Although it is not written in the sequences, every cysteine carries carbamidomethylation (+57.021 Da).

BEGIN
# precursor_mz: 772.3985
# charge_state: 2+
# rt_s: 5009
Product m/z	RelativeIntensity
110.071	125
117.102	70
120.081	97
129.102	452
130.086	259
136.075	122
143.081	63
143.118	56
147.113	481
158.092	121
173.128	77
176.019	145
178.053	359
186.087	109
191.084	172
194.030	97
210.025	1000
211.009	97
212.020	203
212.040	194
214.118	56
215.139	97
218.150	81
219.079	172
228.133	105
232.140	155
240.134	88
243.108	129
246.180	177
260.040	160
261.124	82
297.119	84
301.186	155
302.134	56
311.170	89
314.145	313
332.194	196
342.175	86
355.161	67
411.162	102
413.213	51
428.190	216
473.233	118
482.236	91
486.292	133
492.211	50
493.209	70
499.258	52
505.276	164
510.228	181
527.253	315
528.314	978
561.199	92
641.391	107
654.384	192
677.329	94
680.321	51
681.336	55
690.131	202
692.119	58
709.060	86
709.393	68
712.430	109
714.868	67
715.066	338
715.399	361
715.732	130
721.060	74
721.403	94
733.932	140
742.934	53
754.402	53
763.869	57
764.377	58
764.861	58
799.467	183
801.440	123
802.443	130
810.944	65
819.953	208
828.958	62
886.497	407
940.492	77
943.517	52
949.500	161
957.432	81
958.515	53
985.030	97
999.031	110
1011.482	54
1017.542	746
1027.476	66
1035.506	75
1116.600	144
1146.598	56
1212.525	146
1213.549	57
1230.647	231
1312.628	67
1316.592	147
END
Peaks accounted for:
- 147.113: y1
- 218.150: y2
- 332.194: y3
- 528.314: y5
- 641.391: y6
- 712.430: y7
- 799.467: y8
- 886.497: y9
- 1017.542: y10
- 1116.600: y11
- 1230.647: y12
- 186.087: b2
- 314.145: b3
- 428.190: b4
- 527.253: b5
- 129.102: y1-H2O
- 130.086: y1-NH3
- 297.119: b3-NH3
- 411.162: b4-NH3
- 510.228: b5-NH3
- 158.092: a2
- 499.258: a5
- 311.170: int. PVN
- 342.175: int. QNV
- 413.213: int. AQNV
Proposed peptides:
1. NAQNVMSSALPVNAK, probability 99%
Mods: none
Formula: C64H110N20O22S
Calculated monoisotopic mass: 1542.7824 Da
Explained intensity: 40%
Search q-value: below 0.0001
Observed mass: 1542.782 Da

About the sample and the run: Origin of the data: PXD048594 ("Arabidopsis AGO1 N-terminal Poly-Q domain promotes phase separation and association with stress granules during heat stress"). The sample was sourced from Arabidopsis thaliana. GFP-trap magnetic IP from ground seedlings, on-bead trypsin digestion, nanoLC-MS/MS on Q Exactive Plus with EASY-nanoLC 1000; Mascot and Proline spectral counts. Sample details: material: seedlings, GFP immunoprecipitate. Protease used: trypsin. Spectra were acquired on Q Exactive Plus.